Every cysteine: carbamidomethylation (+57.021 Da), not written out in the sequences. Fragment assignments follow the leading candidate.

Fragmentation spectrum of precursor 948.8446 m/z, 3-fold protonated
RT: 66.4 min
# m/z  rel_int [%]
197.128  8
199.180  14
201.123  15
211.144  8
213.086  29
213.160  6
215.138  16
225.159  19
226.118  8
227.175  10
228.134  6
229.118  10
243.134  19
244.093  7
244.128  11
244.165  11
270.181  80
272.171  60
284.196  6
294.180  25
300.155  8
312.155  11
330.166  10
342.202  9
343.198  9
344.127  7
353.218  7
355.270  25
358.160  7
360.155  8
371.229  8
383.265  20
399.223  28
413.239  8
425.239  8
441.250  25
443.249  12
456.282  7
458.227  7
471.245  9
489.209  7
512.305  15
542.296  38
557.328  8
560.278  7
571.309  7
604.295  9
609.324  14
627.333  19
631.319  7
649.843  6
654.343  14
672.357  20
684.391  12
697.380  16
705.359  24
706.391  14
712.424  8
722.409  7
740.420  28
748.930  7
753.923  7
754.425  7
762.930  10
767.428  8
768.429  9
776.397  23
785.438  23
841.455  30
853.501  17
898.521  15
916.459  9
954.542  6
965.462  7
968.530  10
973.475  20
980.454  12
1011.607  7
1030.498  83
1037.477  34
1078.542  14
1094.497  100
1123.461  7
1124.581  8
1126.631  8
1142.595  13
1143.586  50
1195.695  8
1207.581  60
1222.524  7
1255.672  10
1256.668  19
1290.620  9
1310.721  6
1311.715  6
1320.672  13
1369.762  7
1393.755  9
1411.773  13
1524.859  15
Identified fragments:
* 294.180 = y2
* 441.250 = y3
* 542.296 = y4
* 705.359 = y5
* 776.397 = y6
* 980.454 = y8
* 1037.477 = y9
* 1094.497 = y10
* 1207.581 = y11
* 604.295 = y11++
* 1320.672 = y12
* 270.181 = b3
* 383.265 = b4
* 512.305 = b5
* 627.333 = b6
* 740.420 = b7
* 853.501 = b8
* 968.530 = b9
* 1195.695 = b11
* 1310.721 = b12
* 1411.773 = b13
* 706.391 = b13++
* 1524.859 = b14
* 762.930 = b14++
* 916.459 = y8-CH4SO
* 973.475 = y9-CH4SO
* 1030.498 = y10-CH4SO
* 1143.586 = y11-CH4SO
* 1256.668 = y12-CH4SO
* 609.324 = b6-H2O
* 722.409 = b7-H2O
* 1393.755 = b13-H2O
* 697.380 = b13-H2O++
* 753.923 = b14-H2O++
* 355.270 = a4
* 712.424 = a7
* 197.128 = internal-TL-H2O
* 199.180 = internal-LI-CO
* 201.123 = internal-N[Deamidated]L-CO
* 213.160 = internal-VI
* 215.138 = internal-TL
* 227.175 = internal-LI
* 228.134 = internal-IGG
* 229.118 = internal-N[Deamidated]L
* 243.134 = internal-IE
* 244.128 = internal-DK
* 284.196 = internal-IIG
* 312.155 = internal-DTL-H2O
* 330.166 = internal-DTL
* 342.202 = internal-VIE
* 343.198 = internal-DKV
* 358.160 = internal-IEN[Deamidated]
* 399.223 = internal-GVIE
* 443.249 = internal-DTLI
* 456.282 = internal-IDKV
* 458.227 = internal-DKVD
* 471.245 = internal-IEN[Deamidated]L
* 754.425 = b14-H2O++ isotope
* 1311.715 = b12 isotope
Shortlist:
1. IGVIEN[Deamidated]LIDKVDTLIIGGGM[Oxidation]AYTFFK	99%
Chemical formula: C132H210N28O39S
Precursor error: +3.1 ppm
Bonds covered: 20 of 25
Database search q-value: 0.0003
Protein match: Phosphoglycerate kinase (pgk, A3DBQ0)
Protein positions: 206-231
Taxon: Acetivibrio thermocellus

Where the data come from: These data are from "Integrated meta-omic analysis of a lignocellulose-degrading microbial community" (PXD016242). Cleaved with trypsin. Spectra from Q Exactive, fragmentation method HCD.